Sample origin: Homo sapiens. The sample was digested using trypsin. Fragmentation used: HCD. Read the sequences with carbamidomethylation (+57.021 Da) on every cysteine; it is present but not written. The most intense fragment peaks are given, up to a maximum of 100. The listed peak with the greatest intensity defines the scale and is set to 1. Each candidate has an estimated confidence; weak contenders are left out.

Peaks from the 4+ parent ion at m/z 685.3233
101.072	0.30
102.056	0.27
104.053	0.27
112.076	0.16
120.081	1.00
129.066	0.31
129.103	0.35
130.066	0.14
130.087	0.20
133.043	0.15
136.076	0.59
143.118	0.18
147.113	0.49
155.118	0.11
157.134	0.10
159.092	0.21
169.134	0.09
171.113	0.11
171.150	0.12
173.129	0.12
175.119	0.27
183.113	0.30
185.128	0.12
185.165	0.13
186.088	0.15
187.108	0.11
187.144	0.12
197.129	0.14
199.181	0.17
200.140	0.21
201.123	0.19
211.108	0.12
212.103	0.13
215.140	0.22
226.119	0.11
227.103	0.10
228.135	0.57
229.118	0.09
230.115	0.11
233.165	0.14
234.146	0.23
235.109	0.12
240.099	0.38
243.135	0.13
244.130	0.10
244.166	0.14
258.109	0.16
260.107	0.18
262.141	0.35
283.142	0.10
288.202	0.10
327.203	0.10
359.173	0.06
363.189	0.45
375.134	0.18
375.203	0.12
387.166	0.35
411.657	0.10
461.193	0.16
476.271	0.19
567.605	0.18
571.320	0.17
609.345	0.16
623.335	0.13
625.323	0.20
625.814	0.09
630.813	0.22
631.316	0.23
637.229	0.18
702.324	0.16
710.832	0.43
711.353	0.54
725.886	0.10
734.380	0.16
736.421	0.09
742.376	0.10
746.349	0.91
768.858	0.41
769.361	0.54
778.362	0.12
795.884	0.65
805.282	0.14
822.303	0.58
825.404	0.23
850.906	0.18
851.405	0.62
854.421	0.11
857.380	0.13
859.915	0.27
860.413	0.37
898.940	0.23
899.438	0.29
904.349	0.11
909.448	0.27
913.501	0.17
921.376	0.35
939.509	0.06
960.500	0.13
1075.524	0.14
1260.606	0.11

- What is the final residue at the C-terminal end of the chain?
  Lysine, i.e. K.

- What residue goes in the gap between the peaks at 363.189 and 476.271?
  That is a gap of 113.082, so it matches leucine or isoleucine (L/I) (residue mass 113.084).

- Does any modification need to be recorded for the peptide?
  No.

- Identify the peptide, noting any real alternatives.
  MQDFDGQVVQVACGQDHSLFLTDK (99%)

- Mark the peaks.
  y1: 147.113
y2: 262.141
y3: 363.189
y4: 476.271
y5: 623.335
y6: 736.421
y8: 960.500
y9: 1075.524
y11: 1260.606
y11^2+: 630.813
y12^2+: 710.832
y13^2+: 746.349
y14^2+: 795.884
y15^2+: 859.915
y16^2+: 909.448
b2: 260.107
b3: 375.134
b5: 637.229
b7: 822.303
b8: 921.376
y1-18: 129.103
y1-17: 130.087
y2-18: 244.130
y12-17^2+: 702.324
y15-18^2+: 850.906
y15-17^2+: 851.405
b7-17: 805.282
b8-17: 904.349
int. QVV: 327.203
Imm-Q: 101.072
Imm-M: 104.053
Imm-F: 120.081
Imm-C(cam): 133.043
y11^2+ iso1: 631.316
y15^2+ iso1: 860.413

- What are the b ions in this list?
  b2, b3, b5, b7 and b8.